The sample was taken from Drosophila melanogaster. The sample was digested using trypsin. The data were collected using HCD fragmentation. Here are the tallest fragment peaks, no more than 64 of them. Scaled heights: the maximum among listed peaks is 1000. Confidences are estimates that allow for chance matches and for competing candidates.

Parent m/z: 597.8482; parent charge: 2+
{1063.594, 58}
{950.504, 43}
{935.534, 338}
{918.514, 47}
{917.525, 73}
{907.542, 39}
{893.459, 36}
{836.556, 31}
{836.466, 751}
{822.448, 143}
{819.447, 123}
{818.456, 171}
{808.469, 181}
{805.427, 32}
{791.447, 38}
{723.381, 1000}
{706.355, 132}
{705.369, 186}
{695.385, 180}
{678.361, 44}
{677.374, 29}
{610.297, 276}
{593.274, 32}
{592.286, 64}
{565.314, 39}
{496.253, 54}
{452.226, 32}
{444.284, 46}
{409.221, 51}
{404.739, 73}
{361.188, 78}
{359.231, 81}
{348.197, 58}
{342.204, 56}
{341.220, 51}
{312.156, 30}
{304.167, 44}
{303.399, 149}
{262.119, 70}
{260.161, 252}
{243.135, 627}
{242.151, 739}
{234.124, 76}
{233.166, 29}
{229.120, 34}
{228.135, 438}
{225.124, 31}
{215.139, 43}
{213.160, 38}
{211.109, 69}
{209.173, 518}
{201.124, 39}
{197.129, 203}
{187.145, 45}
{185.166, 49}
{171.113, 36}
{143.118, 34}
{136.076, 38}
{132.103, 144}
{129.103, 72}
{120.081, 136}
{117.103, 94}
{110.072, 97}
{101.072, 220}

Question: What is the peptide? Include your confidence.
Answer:
* IGTHSNLIVQL | 99%

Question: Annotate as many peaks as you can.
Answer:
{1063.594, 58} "b10"
{950.504, 43} "unassigned"
{935.534, 338} "b9"
{918.514, 47} "b9-NH3"
{917.525, 73} "b9-H2O"
{907.542, 39} "a9"
{893.459, 36} "unassigned"
{836.556, 31} "unassigned"
{836.466, 751} "b8"
{822.448, 143} "unassigned"
{819.447, 123} "b8-NH3"
{818.456, 171} "b8-H2O"
{808.469, 181} "a8"
{805.427, 32} "unassigned"
{791.447, 38} "unassigned"
{723.381, 1000} "b7"
{706.355, 132} "b7-NH3"
{705.369, 186} "b7-H2O"
{695.385, 180} "a7"
{678.361, 44} "unassigned"
{677.374, 29} "unassigned"
{610.297, 276} "b6"
{593.274, 32} "b6-NH3"
{592.286, 64} "b6-H2O"
{565.314, 39} "unassigned"
{496.253, 54} "b5"
{452.226, 32} "HSNL internal"
{444.284, 46} "unassigned"
{409.221, 51} "b4"
{404.739, 73} "unassigned"
{361.188, 78} "unassigned"
{359.231, 81} "y3"
{348.197, 58} "unassigned"
{342.204, 56} "y3-NH3"
{341.220, 51} "y3-H2O"
{312.156, 30} "unassigned"
{304.167, 44} "unassigned"
{303.399, 149} "unassigned"
{262.119, 70} "unassigned"
{260.161, 252} "y2"
{243.135, 627} "y2-NH3"
{242.151, 739} "y2-H2O"
{234.124, 76} "unassigned"
{233.166, 29} "unassigned"
{229.120, 34} "unassigned"
{228.135, 438} "NL internal"
{225.124, 31} "unassigned"
{215.139, 43} "unassigned"
{213.160, 38} "IV internal"
{211.109, 69} "unassigned"
{209.173, 518} "unassigned"
{201.124, 39} "unassigned"
{197.129, 203} "unassigned"
{187.145, 45} "unassigned"
{185.166, 49} "IV-CO internal"
{171.113, 36} "b2"
{143.118, 34} "a2"
{136.076, 38} "unassigned"
{132.103, 144} "y1"
{129.103, 72} "unassigned"
{120.081, 136} "unassigned"
{117.103, 94} "unassigned"
{110.072, 97} "immonium H"
{101.072, 220} "immonium Q"